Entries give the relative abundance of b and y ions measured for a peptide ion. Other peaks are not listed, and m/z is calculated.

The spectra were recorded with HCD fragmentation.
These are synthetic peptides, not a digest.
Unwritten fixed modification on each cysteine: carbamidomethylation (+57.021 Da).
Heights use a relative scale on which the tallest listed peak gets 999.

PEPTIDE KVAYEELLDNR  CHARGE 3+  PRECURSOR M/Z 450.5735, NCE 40
175.1190 / 170 <y1>
228.1707 / 17 <b2>
259.1401 / 11 <y4(2+)>
289.1619 / 999 <y2>
299.2078 / 60 <b3>
404.1888 / 439 <y3>
462.2711 / 84 <b4>
517.2729 / 479 <y4>
591.3137 / 75 <b5>
630.3569 / 127 <y5>
720.3563 / 99 <b6>
759.3995 / 33 <y6>
833.4404 / 16 <b7>

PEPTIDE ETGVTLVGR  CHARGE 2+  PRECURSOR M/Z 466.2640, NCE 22
175.1190 / 9 <y1>
231.0975 / 97 <b2>
232.1404 / 273 <y2>
273.1739 / 33 <y5(2+)>
288.1190 / 48 <b3>
322.7081 / 15 <y6(2+)>
331.2088 / 269 <y3>
351.2189 / 16 <y7(2+)>
387.1874 / 53 <b4>
401.7427 / 34 <y8(2+)>
444.2929 / 273 <y4>
488.2351 / 14 <b5>
545.3406 / 999 <y5>
601.3192 / 10 <b6>
644.4090 / 42 <y6>
701.4304 / 324 <y7>
802.4781 / 15 <y8>

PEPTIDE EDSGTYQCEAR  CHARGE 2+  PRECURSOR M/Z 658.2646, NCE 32
175.1190 / 174 <y1>
245.0768 / 224 <b2>
246.1561 / 342 <y2>
332.1089 / 29 <b3>
332.1476 / 23 <y5(2+)>
375.1987 / 190 <y3>
389.1303 / 17 <b4>
413.6793 / 95 <y6(2+)>
464.2031 / 37 <y7(2+)>
490.1780 / 38 <b5>
492.7138 / 15 <y8(2+)>
535.2293 / 905 <y4>
536.2299 / 125 <y9(2+)>
653.2413 / 11 <b6>
663.2879 / 958 <y5>
781.2999 / 5 <b7>
826.3512 / 999 <y6>
927.3989 / 287 <y7>
984.4203 / 339 <y8>
1071.4524 / 324 <y9>
1186.4794 / 39 <y10>

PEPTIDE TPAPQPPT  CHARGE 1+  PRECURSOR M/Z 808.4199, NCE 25
199.1077 / 16 <b2>
217.1183 / 34 <y2>
270.1448 / 27 <b3>
314.1711 / 999 <y3>
367.1976 / 32 <b4>
442.2296 / 12 <y4>
495.2562 / 629 <b5>
539.2824 / 454 <y5>
592.3090 / 82 <b6>
610.3195 / 223 <y6>
689.3617 / 19 <b7>
707.3723 / 42 <y7>

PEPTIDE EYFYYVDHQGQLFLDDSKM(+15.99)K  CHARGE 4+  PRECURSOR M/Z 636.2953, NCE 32
147.1128 / 133 <y1>
255.1412 / 103 <y4(2+)>
293.1132 / 326 <b2>
294.1482 / 223 <y2>
312.6547 / 132 <y5(2+)>
370.1682 / 116 <y6(2+)>
422.2432 / 73 <y3>
426.7102 / 314 <y7(2+)>
440.1816 / 31 <b3>
500.2444 / 355 <y8(2+)>
509.2752 / 338 <y4>
521.5926 / 103 <y13(3+)>
556.7864 / 90 <y9(2+)>
559.9349 / 147 <y14(3+)>
592.9577 / 339 <y15(3+)>
624.3021 / 362 <y5>
647.3121 / 746 <y16(3+)>
649.3265 / 73 <y11(2+)>
701.6666 / 297 <y17(3+)>
713.3558 / 32 <y12(2+)>
739.3291 / 999 <y6>
750.6894 / 111 <y18(3+)>
781.8852 / 210 <y13(2+)>
839.3987 / 349 <y14(2+)>
852.4131 / 973 <y7>
888.9329 / 297 <y15(2+)>
970.4645 / 333 <y16(2+)>
999.4816 / 507 <y8>
1051.9962 / 62 <y17(2+)>
1112.5657 / 100 <y9>
1297.6456 / 28 <y11>

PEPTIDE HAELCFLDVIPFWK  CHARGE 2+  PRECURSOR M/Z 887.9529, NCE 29
147.1128 / 60 <y1>
209.1033 / 380 <b2>
333.1921 / 306 <y2>
338.1459 / 157 <b3>
436.2102 / 11 <b7(2+)>
451.2299 / 128 <b4>
480.2605 / 49 <y3>
493.7237 / 12 <b8(2+)>
543.2579 / 35 <b9(2+)>
577.3133 / 999 <y4>
599.7999 / 10 <b10(2+)>
611.2606 / 79 <b5>
690.3973 / 80 <y5>
758.3290 / 82 <b6>
789.4658 / 63 <y6>
871.4131 / 88 <b7>
904.4927 / 61 <y7>
986.4400 / 226 <b8>
1017.5768 / 46 <y8>
1085.5084 / 306 <b9>
1164.6451 / 56 <y9>
1198.5925 / 365 <b10>
1324.6759 / 70 <y10>
1437.7599 / 46 <y11>
1442.7137 / 51 <b12>
1566.8025 / 75 <y12>
1637.8396 / 28 <y13>

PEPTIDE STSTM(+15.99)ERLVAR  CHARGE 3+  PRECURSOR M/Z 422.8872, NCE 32
175.1190 / 209 <y1>
189.0870 / 282 <b2>
246.1561 / 58 <y2>
307.7085 / 126 <y5(2+)>
345.2245 / 44 <y3>
372.2298 / 84 <y6(2+)>
445.7475 / 100 <y7(2+)>
458.3085 / 76 <y4>
496.2713 / 244 <y8(2+)>
539.7873 / 999 <y9(2+)>
590.3112 / 106 <y10(2+)>
922.4299 / 11 <b8>